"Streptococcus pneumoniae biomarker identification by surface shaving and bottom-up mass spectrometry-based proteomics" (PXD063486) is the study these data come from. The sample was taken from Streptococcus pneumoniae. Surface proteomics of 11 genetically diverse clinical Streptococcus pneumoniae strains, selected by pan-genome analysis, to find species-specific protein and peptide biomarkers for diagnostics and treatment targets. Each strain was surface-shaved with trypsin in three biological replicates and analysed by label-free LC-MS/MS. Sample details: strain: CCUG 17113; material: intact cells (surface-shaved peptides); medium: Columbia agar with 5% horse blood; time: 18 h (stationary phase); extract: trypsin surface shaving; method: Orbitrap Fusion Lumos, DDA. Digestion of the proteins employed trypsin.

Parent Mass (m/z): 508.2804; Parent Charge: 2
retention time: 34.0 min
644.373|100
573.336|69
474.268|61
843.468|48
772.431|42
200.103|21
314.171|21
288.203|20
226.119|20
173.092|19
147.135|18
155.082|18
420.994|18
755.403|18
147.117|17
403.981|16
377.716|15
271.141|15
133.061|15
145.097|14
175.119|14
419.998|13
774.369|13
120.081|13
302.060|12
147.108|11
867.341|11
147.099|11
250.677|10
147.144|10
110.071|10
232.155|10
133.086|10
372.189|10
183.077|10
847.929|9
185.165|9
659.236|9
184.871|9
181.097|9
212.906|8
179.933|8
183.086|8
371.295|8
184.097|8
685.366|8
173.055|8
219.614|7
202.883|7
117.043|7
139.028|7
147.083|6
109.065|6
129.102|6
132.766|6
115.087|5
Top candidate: ATAQAVGELR (confident, 99%)
Molecular formula: C42H74N14O15; Monoisotopic mass: 1014.5458 Da; Intensity explained: 55%; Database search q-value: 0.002; Species: Streptococcus pneumoniae; Neutral mass: 1014.546 Da
Peak assignments:
a2 145.10
b2-H2O 155.08
b2 173.09
y1 175.12
internal AQ 200.10
b3-H2O 226.12
internal AQA 271.14
y2 288.20
b4 372.19
y7-H2O^2+ 377.72
y4 474.27
y5 573.34
y6 644.37
y7-NH3 755.40
y7 772.43
y8 843.47